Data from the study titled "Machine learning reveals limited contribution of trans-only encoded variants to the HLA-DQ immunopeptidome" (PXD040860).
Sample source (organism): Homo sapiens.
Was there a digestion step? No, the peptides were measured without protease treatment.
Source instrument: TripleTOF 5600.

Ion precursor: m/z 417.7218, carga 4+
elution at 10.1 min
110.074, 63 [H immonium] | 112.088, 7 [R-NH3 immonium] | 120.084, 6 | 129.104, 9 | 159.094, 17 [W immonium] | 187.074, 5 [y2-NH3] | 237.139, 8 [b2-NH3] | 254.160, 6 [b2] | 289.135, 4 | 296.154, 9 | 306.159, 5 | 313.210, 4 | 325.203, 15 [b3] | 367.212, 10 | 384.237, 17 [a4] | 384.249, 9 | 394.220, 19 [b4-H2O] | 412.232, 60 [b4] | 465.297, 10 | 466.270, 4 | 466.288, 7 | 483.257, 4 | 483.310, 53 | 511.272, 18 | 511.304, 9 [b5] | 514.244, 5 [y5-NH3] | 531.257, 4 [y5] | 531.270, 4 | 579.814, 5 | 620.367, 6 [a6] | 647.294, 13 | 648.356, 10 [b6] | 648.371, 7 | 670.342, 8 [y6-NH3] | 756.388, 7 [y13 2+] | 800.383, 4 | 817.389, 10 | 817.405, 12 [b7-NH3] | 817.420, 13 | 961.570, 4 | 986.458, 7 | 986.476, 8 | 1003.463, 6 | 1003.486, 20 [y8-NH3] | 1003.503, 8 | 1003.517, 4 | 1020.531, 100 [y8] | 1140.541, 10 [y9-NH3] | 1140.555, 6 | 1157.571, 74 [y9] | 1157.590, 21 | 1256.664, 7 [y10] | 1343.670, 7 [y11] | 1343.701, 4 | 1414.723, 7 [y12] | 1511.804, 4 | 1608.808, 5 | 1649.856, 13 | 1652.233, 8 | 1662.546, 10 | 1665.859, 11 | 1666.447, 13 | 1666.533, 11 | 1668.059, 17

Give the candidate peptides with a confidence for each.
RPASVHWFRNRGQG
Confidence in the match: 99%

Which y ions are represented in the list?
y5, y8, y9, y10, y11, y12 and y13.

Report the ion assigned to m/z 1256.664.
The ion y10 gives the peak at m/z 1256.664; it corresponds to the last 10 residues (VHWFRNRGQG), charge 1+.